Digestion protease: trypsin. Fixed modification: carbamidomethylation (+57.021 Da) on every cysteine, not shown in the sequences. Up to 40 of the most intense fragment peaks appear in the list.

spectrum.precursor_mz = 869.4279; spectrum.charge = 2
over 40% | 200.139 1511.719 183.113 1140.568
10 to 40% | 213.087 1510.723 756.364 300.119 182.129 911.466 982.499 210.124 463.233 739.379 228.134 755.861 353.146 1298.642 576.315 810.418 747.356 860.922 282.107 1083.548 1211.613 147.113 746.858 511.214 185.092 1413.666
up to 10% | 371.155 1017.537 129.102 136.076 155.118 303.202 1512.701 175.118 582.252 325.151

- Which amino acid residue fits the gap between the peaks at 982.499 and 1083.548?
  The distance between the peaks is 101.049, which fits the residue mass of threonine (T), 101.048.

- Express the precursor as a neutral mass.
  1736.841 Da, i.e. (m/z − 1.00728) × 2.

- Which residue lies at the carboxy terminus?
  K = lysine.

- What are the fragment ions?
  y1 at 147.113, y3 at 303.202, y4 at 463.233, y5 at 576.315, y6 at 739.379, y7 at 810.418, y8 at 911.466, y9 at 982.499, y10 at 1083.548, y11 at 1140.568, y12 at 1211.613, y13 at 1298.642, y14 at 1413.666, y15 at 1510.723, y15^2+ at 755.861, b2 at 228.134, y1-H2O at 129.102, y15-H2O^2+ at 746.858, y15-NH3^2+ at 747.356, b2-H2O at 210.124, a2 at 200.139, int PD-CO at 185.092, int PD at 213.087, int PDS-H2O at 282.107, int PDS at 300.119, int PDSA at 371.155, Imm-Y at 136.076, y15 13C at 1511.719

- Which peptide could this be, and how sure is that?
  #1 QVPDSAGTATAYLCGVK - high, 99%